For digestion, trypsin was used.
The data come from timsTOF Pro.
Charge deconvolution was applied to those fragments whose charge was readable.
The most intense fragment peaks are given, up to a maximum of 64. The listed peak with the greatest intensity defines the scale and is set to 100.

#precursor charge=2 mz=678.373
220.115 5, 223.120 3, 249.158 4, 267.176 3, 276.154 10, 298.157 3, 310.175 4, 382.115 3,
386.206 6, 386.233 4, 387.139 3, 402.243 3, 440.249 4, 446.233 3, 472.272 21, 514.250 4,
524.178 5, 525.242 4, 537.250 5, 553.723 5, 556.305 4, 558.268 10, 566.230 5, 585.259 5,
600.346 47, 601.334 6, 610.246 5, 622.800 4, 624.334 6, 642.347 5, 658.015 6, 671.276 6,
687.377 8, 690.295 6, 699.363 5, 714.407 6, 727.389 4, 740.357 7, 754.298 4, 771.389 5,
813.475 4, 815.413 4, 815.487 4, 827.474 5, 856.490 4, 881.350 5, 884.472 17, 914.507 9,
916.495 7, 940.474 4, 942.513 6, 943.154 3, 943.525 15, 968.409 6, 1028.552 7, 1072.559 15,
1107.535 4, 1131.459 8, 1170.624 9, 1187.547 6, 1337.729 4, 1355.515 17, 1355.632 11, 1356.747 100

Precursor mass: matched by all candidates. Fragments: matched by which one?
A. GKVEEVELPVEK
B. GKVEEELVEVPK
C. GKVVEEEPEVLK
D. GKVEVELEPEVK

Answer A: GKVEEVELPVEK.

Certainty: high
Assignments: 276.15 is y2+ | 472.27 is y4+ | 714.41 is y6+ | 813.48 is y7+ | 942.51 is y8+ | 1170.62 is y10+ | 642.35 is b6+ | 771.39 is b7+ | 884.47 is b8+ | 267.18 is b3-H2O+ | 624.33 is b6-H2O+